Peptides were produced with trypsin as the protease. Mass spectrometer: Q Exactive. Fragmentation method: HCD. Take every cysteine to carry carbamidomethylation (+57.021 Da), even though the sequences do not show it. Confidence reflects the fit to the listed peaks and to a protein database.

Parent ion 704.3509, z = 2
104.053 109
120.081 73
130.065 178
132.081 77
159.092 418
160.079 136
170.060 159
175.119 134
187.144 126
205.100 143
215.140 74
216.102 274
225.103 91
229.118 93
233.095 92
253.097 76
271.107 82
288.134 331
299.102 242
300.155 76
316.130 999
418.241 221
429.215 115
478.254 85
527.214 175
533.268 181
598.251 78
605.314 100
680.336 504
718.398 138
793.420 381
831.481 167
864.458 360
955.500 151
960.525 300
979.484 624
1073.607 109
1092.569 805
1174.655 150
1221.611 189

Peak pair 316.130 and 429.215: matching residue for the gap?
The separation is 113.085, consistent with leucine or isoleucine (L/I) at residue mass 113.084.

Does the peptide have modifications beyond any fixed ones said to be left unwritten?
No.

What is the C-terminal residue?
Arginine, symbol R.

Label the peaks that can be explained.
mz,ion
175.12,y1 +R
418.24,y4 +TAA
533.27,y5 +D
680.34,y6 +F
793.42,y7 +L
864.46,y8 +A
979.48,y9 +D
1092.57,y10 +I
1221.61,y11 +E
316.13,b2 +WE
429.22,b3 +I
288.13,a2
229.12,int. ID
300.16,int. IDA
120.08,immonium F
159.09,immonium W

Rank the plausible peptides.
WEIDALFDTAAR
Estimated confidence: 99%

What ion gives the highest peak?
Ion b2 is the peak at m/z 316.130: the first 2 residues (WE), charge 1+.